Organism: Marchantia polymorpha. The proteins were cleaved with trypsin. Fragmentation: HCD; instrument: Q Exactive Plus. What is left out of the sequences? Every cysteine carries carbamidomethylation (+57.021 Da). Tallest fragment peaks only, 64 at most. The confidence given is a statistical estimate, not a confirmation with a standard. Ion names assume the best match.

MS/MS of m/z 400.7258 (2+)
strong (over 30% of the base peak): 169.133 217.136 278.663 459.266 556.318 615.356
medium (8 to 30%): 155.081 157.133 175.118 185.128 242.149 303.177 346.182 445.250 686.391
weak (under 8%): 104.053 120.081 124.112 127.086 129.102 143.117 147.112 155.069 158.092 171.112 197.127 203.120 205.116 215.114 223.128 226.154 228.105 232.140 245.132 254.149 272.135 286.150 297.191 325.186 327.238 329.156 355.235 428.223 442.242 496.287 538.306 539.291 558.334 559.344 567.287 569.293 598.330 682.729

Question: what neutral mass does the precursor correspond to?
799.437 Da. Working: subtract the proton mass 1.00728 from the m/z, then multiply by 2.

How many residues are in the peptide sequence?
Residue count: 8.

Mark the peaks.
175.118 y1+; 232.140 y2+; 303.177 y3+; 459.266 y5+; 556.318 y6+; 278.663 y6++; 245.132 b2+; 158.092 y1-NH3+; 215.114 y2-NH3+; 286.150 y3-NH3+; 442.242 y5-NH3+; 539.291 y6-NH3+; 217.136 a2+; 127.086 internal PG-CO; 143.117 internal VA-CO; 155.081 internal PG; 171.112 internal VA; 254.149 internal PGV; 325.186 internal PGVA; 104.053 immonium M

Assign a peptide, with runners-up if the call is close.
1. LMPGVAGR, 95%

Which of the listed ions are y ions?
y1, y2, y3, y5 and y6.

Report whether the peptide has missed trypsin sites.
It has none.